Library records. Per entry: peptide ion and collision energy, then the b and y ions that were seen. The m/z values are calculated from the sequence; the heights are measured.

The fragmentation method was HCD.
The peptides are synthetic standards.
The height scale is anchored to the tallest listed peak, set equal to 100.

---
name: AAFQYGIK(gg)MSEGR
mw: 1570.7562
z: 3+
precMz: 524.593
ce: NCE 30
moz: [143.081, 175.119, 232.140, 290.150, 361.183, 411.200, 418.208, 448.215, 467.742, 496.253, 577.785, 579.255, 638.293, 641.814, 715.348, 750.867, 751.377, 821.393, 934.477, 991.499, 993.515, 1154.562]
h: [33, 10, 25, 8, 10, 41, 8, 78, 14, 20, 41, 100, 4, 6, 21, 4, 8, 60, 9, 39, 4, 38]
label: ["b2", "y1", "y2", "b3", "y3", "y6 2+", "b4", "y4", "y7 2+", "y8 2+", "y9 2+", "y5", "b6", "y10 2+", "y11 2+", "y12 2+", "b7", "y6", "y7", "y8", "b8", "y9"]

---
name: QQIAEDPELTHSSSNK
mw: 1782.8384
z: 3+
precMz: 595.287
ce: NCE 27
moz: [147.113, 257.124, 261.156, 330.159, 348.188, 370.208, 380.683, 435.220, 437.225, 501.746, 522.252, 550.273, 607.786, 659.311, 672.307, 685.315, 707.826, 760.358, 764.368, 873.442, 1002.485, 1099.538, 1214.565]
h: [3, 11, 1, 4, 2, 3, 3, 3, 5, 1, 8, 100, 39, 9, 36, 3, 69, 12, 31, 6, 2, 7, 2]
label: ["y1", "b2", "y2", "y6 2+", "y3", "b3", "y7 2+", "y4", "y8 2+", "y9 2+", "y5", "y10 2+", "y11 2+", "y6", "y12 2+", "b6", "y13 2+", "y7", "y14 2+", "y8", "y9", "y10", "y11"]

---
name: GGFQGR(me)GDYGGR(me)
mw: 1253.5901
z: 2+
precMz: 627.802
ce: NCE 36
moz: [189.135, 262.119, 303.178, 433.217, 466.241, 533.739, 581.268, 617.315, 638.289, 789.364, 952.427, 1009.449, 1066.470]
h: [25, 14, 10, 4, 100, 2, 10, 3, 52, 74, 7, 10, 21]
label: ["y1", "b3", "y3", "y8 2+", "y4", "b11 2+", "y5", "b6", "y6", "b8", "b9", "b10", "b11"]

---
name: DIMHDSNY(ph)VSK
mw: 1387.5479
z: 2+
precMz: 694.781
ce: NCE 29
moz: [147.113, 229.118, 234.145, 333.213, 360.159, 497.218, 515.206, 528.678, 576.243, 580.726, 612.245, 621.728, 637.268, 690.286, 699.277, 777.318, 813.320, 892.345, 1029.404, 1056.349, 1155.418, 1160.444, 1242.450]
h: [17, 30, 45, 10, 2, 17, 100, 20, 5, 89, 20, 4, 21, 5, 5, 32, 12, 62, 44, 32, 24, 16, 6]
label: ["y1", "b2", "y2", "y3", "b3", "b4", "y8 2+", "b8 2+", "y4", "y9 2+", "b5", "b10 2+", "y10 2+", "y5", "b6", "y6", "b7", "y7", "y8", "b8", "b9", "y9", "b10"]

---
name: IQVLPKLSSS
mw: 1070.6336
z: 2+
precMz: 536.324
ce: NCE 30
moz: [106.050, 193.082, 242.150, 309.676, 341.218, 366.219, 393.198, 454.302, 521.293, 618.346, 731.430, 830.498, 879.566]
h: [4, 5, 62, 3, 43, 4, 2, 8, 5, 100, 46, 26, 2]
label: ["y1", "y2", "b2", "y6 2+", "b3", "y7 2+", "y4", "b4", "y5", "y6", "y7", "y8", "b8"]

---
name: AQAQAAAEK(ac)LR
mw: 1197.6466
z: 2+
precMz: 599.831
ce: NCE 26
moz: [175.119, 200.103, 271.140, 288.203, 399.199, 458.309, 464.764, 470.236, 500.283, 541.273, 564.312, 587.351, 612.310, 658.388, 729.425, 741.353, 800.462, 928.521, 999.558, 1024.542]
h: [7, 95, 42, 6, 13, 12, 5, 16, 12, 8, 4, 22, 4, 49, 75, 1, 88, 42, 100, 1]
label: ["y1", "b2", "b3", "y2", "b4", "y3", "y8 2+", "b5", "y9 2+", "b6", "y10 2+", "y4", "b7", "y5", "y6", "b8", "y7", "y8", "y9", "b10"]

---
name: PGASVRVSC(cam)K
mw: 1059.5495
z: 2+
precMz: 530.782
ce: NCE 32
moz: [147.113, 155.081, 226.119, 307.143, 412.219, 453.745, 457.729, 482.256, 568.320, 748.413, 754.421, 835.445, 906.483, 914.451, 963.504]
h: [42, 33, 37, 18, 12, 17, 14, 47, 18, 14, 11, 34, 39, 13, 100]
label: ["y1", "b2", "b3", "y2", "b5", "y8 2+", "b9 2+", "y9 2+", "b6", "y6", "b8", "y7", "y8", "b9", "y9"]

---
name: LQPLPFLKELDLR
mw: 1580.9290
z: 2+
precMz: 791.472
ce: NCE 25
moz: [175.119, 242.150, 288.203, 339.203, 452.287, 516.314, 565.832, 645.357, 670.900, 734.930, 773.452, 1130.657, 1243.741, 1294.741, 1340.794]
h: [1, 26, 27, 4, 7, 1, 12, 2, 100, 3, 3, 27, 2, 15, 33]
label: ["y1", "b2", "y2", "b3", "b4", "y4", "y9 2+", "y5", "y11 2+", "y12 2+", "y6", "y9", "y10", "b11", "y11"]

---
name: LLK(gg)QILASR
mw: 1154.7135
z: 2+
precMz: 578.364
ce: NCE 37
moz: [175.119, 227.175, 333.188, 446.272, 465.280, 469.313, 521.822, 559.356, 597.372, 687.415, 710.456, 929.553, 1042.637]
h: [17, 9, 29, 45, 14, 26, 6, 58, 6, 100, 1, 68, 9]
label: ["y1", "b2", "y3", "y4", "y7 2+", "b3", "y8 2+", "y5", "b4", "y6", "b5", "y7", "y8"]